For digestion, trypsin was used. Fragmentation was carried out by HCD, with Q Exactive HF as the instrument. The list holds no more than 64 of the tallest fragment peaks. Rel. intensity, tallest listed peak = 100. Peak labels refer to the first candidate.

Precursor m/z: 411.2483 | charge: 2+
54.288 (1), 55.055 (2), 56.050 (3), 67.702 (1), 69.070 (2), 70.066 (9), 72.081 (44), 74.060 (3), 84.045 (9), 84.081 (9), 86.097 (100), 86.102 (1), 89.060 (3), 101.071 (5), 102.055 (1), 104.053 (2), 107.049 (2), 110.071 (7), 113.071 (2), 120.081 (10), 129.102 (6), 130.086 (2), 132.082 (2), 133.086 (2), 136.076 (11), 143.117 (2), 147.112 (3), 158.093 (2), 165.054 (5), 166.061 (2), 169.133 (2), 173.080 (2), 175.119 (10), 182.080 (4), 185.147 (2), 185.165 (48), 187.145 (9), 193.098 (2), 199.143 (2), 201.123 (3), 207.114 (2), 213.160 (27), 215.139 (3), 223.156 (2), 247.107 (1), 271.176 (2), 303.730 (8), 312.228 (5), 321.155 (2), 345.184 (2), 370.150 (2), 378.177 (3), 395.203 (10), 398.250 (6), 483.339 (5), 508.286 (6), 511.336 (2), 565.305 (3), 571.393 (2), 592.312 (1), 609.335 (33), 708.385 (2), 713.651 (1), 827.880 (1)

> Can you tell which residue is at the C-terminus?
It is arginine (R).

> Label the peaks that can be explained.
y1 = 175.119, y3 = 395.203, y4 = 508.286, y5 = 609.335, b2 = 213.160, y1-NH3 = 158.093, y2-NH3 = 321.155, y3-NH3 = 378.177, y5-NH3 = 592.312, a2 = 185.165, int. TL-CO = 187.145, int. VT = 201.123, int. TL = 215.139, V immonium = 72.081, T immonium = 74.060, L/I immonium = 86.097, Y immonium = 136.076

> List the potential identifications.
  LVTLGYR - strong

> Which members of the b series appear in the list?
b2.